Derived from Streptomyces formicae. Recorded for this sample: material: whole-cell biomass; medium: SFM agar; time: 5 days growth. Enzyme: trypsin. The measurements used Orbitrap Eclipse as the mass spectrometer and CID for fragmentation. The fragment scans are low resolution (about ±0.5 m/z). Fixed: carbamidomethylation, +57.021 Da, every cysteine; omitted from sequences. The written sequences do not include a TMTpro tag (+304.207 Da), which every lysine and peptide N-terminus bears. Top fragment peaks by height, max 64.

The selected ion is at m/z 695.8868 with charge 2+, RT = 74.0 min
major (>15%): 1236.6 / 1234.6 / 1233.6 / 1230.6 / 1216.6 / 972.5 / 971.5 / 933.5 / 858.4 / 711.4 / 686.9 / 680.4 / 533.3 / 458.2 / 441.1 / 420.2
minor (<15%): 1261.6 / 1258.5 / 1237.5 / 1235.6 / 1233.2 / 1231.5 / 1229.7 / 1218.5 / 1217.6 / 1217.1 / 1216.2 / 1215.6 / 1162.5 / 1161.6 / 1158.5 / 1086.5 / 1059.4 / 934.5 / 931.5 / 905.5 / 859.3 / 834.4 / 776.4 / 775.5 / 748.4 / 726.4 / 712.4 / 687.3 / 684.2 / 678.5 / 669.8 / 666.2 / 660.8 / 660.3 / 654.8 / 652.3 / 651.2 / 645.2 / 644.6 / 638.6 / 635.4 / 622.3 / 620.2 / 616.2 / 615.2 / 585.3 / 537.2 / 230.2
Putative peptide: DLFPGVPADR - 99%
Modifications: only the fixed ones
Molecular formula: C57[13C]7H100N14[15N]2O18
Monoisotopic mass: 1389.7577 Da
Explained intensity: 53%
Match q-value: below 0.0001
Organism: Streptomyces formicae
Order not shown by the fragments: P4-G5, P7-D9
Ion assignments: 420.2 b_1, 441.1 y_4-NH3, 458.2 y_4, 533.3 b_2, 680.4 b_3, 686.9 prec-H2O^2+, 711.4 y_7, 712.4 y_7 isotope, 834.4 b_5, 858.4 y_8, 859.3 y_8 isotope, 905.5 a_6, 933.5 b_6, 934.5 b_6 isotope, 971.5 y_9, 972.5 y_9 isotope, 1216.6 b_9